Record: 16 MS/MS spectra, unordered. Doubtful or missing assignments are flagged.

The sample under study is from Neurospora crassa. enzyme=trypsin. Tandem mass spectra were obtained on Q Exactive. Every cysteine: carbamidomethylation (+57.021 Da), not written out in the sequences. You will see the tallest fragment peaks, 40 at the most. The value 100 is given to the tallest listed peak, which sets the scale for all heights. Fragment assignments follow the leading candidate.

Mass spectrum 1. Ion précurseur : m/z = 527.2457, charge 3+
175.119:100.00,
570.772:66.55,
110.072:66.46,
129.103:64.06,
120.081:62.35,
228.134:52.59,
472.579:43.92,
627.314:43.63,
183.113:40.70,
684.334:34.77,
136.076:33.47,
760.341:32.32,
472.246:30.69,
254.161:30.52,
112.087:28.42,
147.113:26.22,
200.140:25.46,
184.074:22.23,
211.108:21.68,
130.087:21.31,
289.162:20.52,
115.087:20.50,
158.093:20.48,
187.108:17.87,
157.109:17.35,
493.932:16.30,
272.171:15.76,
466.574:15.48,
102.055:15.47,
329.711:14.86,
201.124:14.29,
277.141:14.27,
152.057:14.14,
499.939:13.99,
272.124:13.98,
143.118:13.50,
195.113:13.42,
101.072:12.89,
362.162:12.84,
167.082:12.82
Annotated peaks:
y1+	175.119
y10-H3PO4++	570.772
immonium H	110.072
b2+	228.134
y11-H3PO4++	627.314
internal LS-H2O	183.113
y12-H3PO4++	684.334
y7-H3PO4+	760.341
internal RP	254.161
immonium R-NH3	112.087
a2+	200.140
b2-NH3+	211.108
y1-NH3+	158.093
y1-H2O+	157.109
internal LS	201.124
Proposed sequence: LNLSHRPSNS[+79.9663]SMR picked at isotope +1 (0.40); alternatively LNLSHRPS[+79.9663]NSSMR picked at isotope +1 (0.25); alternatively LNLSHRPSNSS[+79.9663]MR picked at isotope +1 (0.20); alternatively LNLS[+79.9663]HRPSNSSMR picked at isotope +1 (0.10)
Too few site-determining ions to place the modification firmly.
Organism: Neurospora crassa

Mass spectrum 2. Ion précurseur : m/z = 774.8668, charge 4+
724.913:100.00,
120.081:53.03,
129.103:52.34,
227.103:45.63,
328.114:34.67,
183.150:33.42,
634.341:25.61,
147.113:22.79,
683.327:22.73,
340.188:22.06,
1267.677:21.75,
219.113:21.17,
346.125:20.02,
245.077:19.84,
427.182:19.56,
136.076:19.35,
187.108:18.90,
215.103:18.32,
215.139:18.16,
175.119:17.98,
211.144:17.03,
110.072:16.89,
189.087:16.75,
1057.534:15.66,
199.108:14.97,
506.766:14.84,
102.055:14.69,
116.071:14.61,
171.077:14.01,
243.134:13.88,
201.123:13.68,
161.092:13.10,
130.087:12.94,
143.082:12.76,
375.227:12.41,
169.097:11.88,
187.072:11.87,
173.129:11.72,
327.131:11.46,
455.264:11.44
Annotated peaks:
immonium F	120.081
y1-H2O+	129.103
internal DET-H2O	328.114
y11-H3PO4++	634.341
y1+	147.113
y11++	683.327
internal PEI	340.188
y11-H3PO4+	1267.677
internal DET	346.125
internal EAPE	427.182
immonium H	110.072
b2+	189.087
y9-H3PO4+	1057.534
immonium E	102.055
b2-H2O+	171.077
a2+	161.092
y1-NH3+	130.087
y3+	375.227
Proposed sequence: STSSVDAEAPEIVDETVPLSES[+79.9663]FHIVEK picked at isotope +1 (0.35); alternatively STSSVDAEAPEIVDETVPLS[+79.9663]ESFHIVEK picked at isotope +1 (0.25)
Too few site-determining ions to place the modification firmly.

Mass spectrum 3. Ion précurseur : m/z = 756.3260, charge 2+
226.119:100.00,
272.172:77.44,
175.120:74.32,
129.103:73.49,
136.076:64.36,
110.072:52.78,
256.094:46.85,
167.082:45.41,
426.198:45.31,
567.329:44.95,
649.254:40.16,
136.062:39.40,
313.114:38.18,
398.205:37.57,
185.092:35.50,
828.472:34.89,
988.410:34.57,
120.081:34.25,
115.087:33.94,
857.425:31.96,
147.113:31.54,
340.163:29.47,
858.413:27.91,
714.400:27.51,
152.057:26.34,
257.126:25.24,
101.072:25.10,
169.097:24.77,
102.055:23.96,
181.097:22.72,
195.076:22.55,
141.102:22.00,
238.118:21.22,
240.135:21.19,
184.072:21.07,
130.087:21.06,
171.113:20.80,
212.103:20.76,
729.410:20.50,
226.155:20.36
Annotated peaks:
y2+	272.172
y1+	175.120
y5+	567.329
immonium F	120.081
y6+	714.400
immonium E	102.055
Proposed sequence: TES[+79.9663]PTSDFPPTPR (0.35); alternatively TESPTS[+79.9663]DFPPTPR (0.10); alternatively TESPT[+79.9663]SDFPPTPR (0.10)
Too few site-determining ions to place the modification firmly.

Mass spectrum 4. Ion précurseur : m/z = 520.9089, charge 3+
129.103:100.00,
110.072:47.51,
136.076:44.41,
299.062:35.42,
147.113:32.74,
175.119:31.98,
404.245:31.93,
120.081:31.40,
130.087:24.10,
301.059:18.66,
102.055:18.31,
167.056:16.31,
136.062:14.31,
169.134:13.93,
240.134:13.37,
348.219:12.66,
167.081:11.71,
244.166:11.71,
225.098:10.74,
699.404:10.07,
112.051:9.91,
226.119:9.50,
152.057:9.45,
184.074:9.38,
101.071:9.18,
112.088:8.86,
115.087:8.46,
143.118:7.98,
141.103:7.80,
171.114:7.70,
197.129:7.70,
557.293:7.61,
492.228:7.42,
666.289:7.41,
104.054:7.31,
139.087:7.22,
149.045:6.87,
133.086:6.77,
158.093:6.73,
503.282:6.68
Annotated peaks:
y1-H2O+	129.103
immonium H	110.072
y1+	147.113
y1-NH3+	130.087
immonium E	102.055
y7+	699.404
b2-H2O+	226.119
b6-H3PO4+	666.289
y5+	503.282
Proposed sequence: DKESHS[+79.9663]PPVGEGIK picked at isotope +1 (0.75); alternatively DKES[+79.9663]HSPPVGEGIK picked at isotope +1 (0.10)
Too few site-determining ions to place the modification firmly.
Organism: Neurospora crassa

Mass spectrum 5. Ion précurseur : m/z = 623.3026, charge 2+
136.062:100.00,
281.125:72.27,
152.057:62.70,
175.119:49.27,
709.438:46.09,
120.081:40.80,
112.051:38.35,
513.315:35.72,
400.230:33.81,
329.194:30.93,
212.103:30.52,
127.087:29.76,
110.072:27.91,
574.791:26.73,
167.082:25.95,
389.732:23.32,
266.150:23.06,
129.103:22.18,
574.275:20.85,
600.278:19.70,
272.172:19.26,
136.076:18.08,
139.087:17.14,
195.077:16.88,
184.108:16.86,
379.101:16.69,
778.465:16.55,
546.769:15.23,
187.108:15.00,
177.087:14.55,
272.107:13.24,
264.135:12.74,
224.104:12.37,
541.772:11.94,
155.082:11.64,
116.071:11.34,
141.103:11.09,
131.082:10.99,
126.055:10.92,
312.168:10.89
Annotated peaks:
y1+	175.119
y7+	709.438
y5+	513.315
y4+	400.230
y3+	329.194
y8-H3PO4++	389.732
internal PNS[+79.9663]	379.101
y8-H3PO4+	778.465
a2+	131.082
y3-NH3+	312.168
Proposed sequence: SAPNS[+79.9663]PVLAPGR (0.98)
Organism: Neurospora crassa

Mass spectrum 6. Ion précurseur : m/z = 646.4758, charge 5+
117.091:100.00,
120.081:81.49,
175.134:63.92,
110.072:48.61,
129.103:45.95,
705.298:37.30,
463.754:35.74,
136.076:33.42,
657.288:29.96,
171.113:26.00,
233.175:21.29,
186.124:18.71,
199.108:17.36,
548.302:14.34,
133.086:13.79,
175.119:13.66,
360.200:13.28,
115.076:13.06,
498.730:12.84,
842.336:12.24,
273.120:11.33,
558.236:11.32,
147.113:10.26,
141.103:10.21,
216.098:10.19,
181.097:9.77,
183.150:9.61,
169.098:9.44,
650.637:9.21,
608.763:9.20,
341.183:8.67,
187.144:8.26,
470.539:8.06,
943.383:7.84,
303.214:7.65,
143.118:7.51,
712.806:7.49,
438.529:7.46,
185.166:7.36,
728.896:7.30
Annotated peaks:
immonium H	110.072
b19+++	705.298
y12++	657.288
y1+	175.119
y3+	360.200
y7+	842.336
y10++	558.236
a2+	141.103
b2+	169.098
y11++	608.763
y8+	943.383
y12+++	438.529
Proposed sequence: APSHWDSAVHHDS[+79.9663]PLPTPTTATHDDDANR (0.45); alternatively APSHWDSAVHHDSPLPT[+79.9663]PTTATHDDDANR (0.15); alternatively APS[+79.9663]HWDSAVHHDSPLPTPTTATHDDDANR (0.15); alternatively APSHWDS[+79.9663]AVHHDSPLPTPTTATHDDDANR (0.10)
Too few site-determining ions to place the modification firmly.
Organism: Neurospora crassa

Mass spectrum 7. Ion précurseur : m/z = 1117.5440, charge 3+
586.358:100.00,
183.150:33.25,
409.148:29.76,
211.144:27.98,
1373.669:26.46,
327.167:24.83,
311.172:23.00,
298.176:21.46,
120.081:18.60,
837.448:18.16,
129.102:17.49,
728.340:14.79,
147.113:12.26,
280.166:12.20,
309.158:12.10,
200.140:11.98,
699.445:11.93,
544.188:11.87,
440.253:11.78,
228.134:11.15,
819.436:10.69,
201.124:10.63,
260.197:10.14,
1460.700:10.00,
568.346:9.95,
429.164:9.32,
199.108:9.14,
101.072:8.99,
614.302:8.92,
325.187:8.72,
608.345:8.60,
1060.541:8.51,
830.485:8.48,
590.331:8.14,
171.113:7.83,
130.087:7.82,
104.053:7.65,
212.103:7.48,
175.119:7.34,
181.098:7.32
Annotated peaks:
y5+	586.358
internal PI-CO	183.150
b3+	409.148
internal PI	211.144
y12+	1373.669
internal PTQ	327.167
b3-H3PO4+	311.172
internal PSL	298.176
b9-H3PO4+	837.448
y1-H2O+	129.102
y1+	147.113
internal PSL-H2O	280.166
internal PTQ-H2O	309.158
a2+	200.140
y6+	699.445
internal PTDDD	544.188
internal LPTQ	440.253
b2+	228.134
internal SL	201.124
y2+	260.197
y13+	1460.700
y5-H2O+	568.346
internal PTDD	429.164
internal PT	199.108
immonium Q	101.072
internal NPL	325.187
b6-H3PO4+	608.345
y9+	1060.541
y7+	830.485
internal LG	171.113
y1-NH3+	130.087
immonium M	104.053
internal NP	212.103
internal PT-H2O	181.098
Proposed sequence: NIT[+79.9663]PSLGTAPIM[+15.9949]SGQNPLSPTDDDMLPTQLK picked at isotope +2 (0.75); alternatively NIT[+79.9663]PSLGTAPIM[+15.9949]SGQN[+0.9840]PLSPTDDDMLPTQLK picked at isotope +1 (0.05)
The 1 Da shift has two readings: isotope or deamidation.
Organism: Neurospora crassa

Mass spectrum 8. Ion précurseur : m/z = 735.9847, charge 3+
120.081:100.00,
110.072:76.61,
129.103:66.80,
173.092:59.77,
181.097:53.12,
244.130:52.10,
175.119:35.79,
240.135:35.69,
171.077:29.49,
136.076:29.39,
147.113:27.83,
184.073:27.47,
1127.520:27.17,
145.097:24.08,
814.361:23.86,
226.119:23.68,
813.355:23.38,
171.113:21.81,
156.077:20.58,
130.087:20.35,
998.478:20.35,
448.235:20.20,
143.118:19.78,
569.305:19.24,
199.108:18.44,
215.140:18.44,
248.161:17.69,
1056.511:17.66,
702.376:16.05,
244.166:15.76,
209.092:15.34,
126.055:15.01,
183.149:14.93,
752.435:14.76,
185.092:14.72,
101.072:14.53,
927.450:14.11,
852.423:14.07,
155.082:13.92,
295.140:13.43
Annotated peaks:
immonium F	120.081
immonium H	110.072
y1-H2O+	129.103
b2-H3PO4+	171.077
y1+	147.113
y1-NH3+	130.087
y2+	248.161
y11+	1056.511
immonium Q	101.072
y9+	852.423
Proposed sequence: ST[+79.9663]PPSMFGQHGFGSAFGNATK (0.40); alternatively S[+79.9663]TPPSMFGQHGFGSAFGNATK (0.30); alternatively STPPS[+79.9663]MFGQHGFGSAFGNATK (0.15)
Too few site-determining ions to place the modification firmly.
Organism: Neurospora crassa

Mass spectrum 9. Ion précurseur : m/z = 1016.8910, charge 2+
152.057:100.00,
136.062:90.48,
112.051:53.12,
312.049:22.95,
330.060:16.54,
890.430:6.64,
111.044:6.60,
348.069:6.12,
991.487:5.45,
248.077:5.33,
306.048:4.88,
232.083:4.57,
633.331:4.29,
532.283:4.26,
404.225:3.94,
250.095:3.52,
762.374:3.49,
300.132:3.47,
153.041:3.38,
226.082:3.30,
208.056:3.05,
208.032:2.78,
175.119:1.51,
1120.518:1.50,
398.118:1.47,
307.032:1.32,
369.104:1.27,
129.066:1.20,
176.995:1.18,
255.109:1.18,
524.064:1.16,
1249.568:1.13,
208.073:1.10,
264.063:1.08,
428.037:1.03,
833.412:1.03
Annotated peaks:
y10+	890.430
y11+	991.487
y7+	633.331
y6+	532.283
y4+	404.225
y8+	762.374
b4+	300.132
y1+	175.119
y12+	1120.518
b2+	129.066
y13+	1249.568
y9+	833.412
Proposed sequence: AGGNSS[+79.9663]DDEETGAETGAGTAR (0.50); alternatively AGGNS[+79.9663]SDDEETGAETGAGTAR (0.40)
Too few site-determining ions to place the modification firmly.
Organism: Neurospora crassa

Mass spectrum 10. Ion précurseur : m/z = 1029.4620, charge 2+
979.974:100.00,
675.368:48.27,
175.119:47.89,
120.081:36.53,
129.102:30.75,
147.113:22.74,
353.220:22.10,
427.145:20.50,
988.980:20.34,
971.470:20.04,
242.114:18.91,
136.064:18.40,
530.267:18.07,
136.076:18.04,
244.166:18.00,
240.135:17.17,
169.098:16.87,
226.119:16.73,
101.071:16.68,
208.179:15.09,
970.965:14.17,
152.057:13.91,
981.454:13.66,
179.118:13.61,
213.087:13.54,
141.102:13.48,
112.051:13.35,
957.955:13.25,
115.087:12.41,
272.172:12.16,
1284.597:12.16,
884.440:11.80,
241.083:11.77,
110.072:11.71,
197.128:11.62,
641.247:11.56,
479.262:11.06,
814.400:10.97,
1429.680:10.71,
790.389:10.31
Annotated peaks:
p-H3PO4++	979.974
y5+	675.368
y1+	175.119
b5+	530.267
immonium Q	101.071
b2-NH3+	213.087
b13-H3PO4+	1284.597
y13-H3PO4+	1429.680
y6+	790.389
Proposed sequence: TQSGRPS[+79.9663]LGSTDDLQQMR picked at isotope +1 (0.25); alternatively TQSGRPSLGS[+79.9663]TDDLQQMR picked at isotope +1 (0.20); alternatively TQSGRPSLGST[+79.9663]DDLQQMR picked at isotope +1 (0.15)
Too few site-determining ions to place the modification firmly.

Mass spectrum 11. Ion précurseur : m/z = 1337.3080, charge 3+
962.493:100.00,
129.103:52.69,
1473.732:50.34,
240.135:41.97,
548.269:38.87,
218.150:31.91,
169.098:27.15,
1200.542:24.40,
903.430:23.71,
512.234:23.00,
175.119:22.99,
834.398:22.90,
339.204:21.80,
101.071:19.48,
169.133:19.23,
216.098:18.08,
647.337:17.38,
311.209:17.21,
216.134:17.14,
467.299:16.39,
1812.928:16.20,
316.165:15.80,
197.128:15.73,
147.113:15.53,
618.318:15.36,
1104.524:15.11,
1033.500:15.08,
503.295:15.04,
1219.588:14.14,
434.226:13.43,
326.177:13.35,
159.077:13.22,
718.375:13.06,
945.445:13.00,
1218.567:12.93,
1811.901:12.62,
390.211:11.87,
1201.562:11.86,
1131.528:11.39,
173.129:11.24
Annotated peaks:
y9+	962.493
y1-H2O+	129.103
y14+	1473.732
internal PAA	240.135
y5+	548.269
y2+	218.150
internal PA	169.098
b12-H2O+	1200.542
b9+	903.430
internal PVEAD	512.234
internal PAAV	339.204
immonium Q	101.071
internal VP-CO	169.133
internal QS	216.098
y6+	647.337
internal SK	216.134
internal PFA	316.165
internal VP	197.128
y1+	147.113
y4+	434.226
b2+	159.077
y7+	718.375
b12+	1218.567
b11+	1131.528
Proposed sequence: TGQSATSNRPMSPASITS[+79.9663]QSKPAAVPVEADPFAVNTDAK picked at isotope +1 (0.20); alternatively TGQSATSNRPMS[+79.9663]PASITSQSKPAAVPVEADPFAVNTDAK picked at isotope +1 (0.20); alternatively TGQSATSNRPMSPAS[+79.9663]ITSQSKPAAVPVEADPFAVNTDAK picked at isotope +1 (0.20); alternatively TGQSATSNRPMSPASITSQS[+79.9663]KPAAVPVEADPFAVNTDAK picked at isotope +1 (0.15)
Too few site-determining ions to place the modification firmly.

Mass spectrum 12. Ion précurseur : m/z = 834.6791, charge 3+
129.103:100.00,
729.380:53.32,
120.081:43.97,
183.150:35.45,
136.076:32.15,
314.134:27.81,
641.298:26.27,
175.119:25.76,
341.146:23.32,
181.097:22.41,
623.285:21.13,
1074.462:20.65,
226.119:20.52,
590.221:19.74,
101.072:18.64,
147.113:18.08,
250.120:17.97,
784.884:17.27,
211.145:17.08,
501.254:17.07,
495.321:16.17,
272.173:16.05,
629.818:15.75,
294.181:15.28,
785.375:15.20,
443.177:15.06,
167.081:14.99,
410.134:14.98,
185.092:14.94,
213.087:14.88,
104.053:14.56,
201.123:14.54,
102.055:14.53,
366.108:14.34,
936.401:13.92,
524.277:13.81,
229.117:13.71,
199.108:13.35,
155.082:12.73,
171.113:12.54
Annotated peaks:
y1-H2O+	129.103
y6+	729.380
b6-H3PO4+	641.298
internal PDQ	341.146
y9+	1074.462
b5-H2O+	590.221
immonium Q	101.072
y1+	147.113
b3+	410.134
immonium M	104.053
a2+	201.123
immonium E	102.055
internal PST[+79.9663]	366.108
b2+	229.117
Proposed sequence: LDT[+79.9663]PTMPST[+79.9663]PLLDDDPDQLEK picked at isotope +1 (0.40); alternatively LDT[+79.9663]PTMPS[+79.9663]TPLLDDDPDQLEK picked at isotope +1 (0.15)
Too few site-determining ions to place the modification firmly.

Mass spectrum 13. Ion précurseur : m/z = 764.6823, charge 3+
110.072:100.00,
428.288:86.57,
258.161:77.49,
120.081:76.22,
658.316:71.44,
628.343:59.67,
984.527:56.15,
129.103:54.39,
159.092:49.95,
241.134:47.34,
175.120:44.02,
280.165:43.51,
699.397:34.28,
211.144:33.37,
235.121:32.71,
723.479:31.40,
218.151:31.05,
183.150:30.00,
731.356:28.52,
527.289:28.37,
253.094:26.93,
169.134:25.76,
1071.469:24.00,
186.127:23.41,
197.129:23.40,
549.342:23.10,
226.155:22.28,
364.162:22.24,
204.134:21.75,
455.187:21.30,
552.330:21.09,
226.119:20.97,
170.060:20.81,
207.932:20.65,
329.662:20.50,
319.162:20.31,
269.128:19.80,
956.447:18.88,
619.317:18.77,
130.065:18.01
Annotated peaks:
immonium H	110.072
immonium F	120.081
y6+	628.343
b10+	984.527
y1+	175.120
b7+	699.397
p-H3PO4+++	731.356
y5+	527.289
y11-H3PO4+	1071.469
b6+	552.330
y10-H3PO4+	956.447
Proposed sequence: RAPVAGFVADHDS[+79.9663]GSDTPSPAR picked at isotope +2 (0.50); alternatively RAPVAGFVADHDSGS[+79.9663]DTPSPAR picked at isotope +2 (0.40)
Too few site-determining ions to place the modification firmly.
Organism: Neurospora crassa

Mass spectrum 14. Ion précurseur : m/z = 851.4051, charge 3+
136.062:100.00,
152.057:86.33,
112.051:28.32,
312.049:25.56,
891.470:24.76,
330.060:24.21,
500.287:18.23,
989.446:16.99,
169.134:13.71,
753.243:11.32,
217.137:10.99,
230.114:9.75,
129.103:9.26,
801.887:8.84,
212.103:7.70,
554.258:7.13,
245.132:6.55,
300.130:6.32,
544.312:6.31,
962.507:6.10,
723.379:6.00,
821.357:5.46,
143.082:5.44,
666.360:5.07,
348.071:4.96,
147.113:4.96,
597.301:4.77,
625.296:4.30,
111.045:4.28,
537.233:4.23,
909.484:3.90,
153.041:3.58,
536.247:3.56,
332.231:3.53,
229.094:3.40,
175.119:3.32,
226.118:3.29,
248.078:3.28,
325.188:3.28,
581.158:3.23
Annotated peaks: none
Proposed sequence: unassigned

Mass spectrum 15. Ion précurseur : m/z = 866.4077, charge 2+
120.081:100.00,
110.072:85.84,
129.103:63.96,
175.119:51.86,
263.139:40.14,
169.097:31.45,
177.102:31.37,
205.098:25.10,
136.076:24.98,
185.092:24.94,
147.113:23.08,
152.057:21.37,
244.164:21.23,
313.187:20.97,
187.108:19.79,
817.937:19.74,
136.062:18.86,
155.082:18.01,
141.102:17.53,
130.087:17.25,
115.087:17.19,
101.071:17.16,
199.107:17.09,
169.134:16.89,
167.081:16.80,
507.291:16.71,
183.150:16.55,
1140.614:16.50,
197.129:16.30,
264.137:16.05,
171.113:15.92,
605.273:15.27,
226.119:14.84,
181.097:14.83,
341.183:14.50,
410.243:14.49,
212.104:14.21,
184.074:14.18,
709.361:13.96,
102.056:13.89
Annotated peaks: none
Proposed sequence: unassigned

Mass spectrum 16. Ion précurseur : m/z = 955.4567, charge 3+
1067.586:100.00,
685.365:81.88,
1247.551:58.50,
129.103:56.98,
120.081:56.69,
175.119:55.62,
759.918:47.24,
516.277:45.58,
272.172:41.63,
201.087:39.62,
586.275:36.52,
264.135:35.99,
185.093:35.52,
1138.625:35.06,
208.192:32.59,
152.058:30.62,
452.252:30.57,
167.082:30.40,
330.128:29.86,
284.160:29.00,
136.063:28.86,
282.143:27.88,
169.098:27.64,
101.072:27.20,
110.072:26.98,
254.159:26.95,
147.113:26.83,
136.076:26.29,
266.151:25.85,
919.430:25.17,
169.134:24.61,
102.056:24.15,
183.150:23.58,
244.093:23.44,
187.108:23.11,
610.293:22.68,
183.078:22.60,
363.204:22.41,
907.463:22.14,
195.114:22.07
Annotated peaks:
y11+	1067.586
y7+	685.365
b12-H3PO4+	1247.551
immonium F	120.081
y1+	175.119
y16++	759.918
internal PPS-H2O	264.135
y12+	1138.625
internal PPSVA	452.252
internal PSV	284.160
internal PPS	282.143
immonium Q	101.072
internal PSV-H2O	266.151
b8+	919.430
immonium E	102.056
internal ADG	244.093
Proposed sequence: REAFQTADGAS[+79.9663]MPPSVAPSVVPSAAPSR picked at isotope +1 (0.55)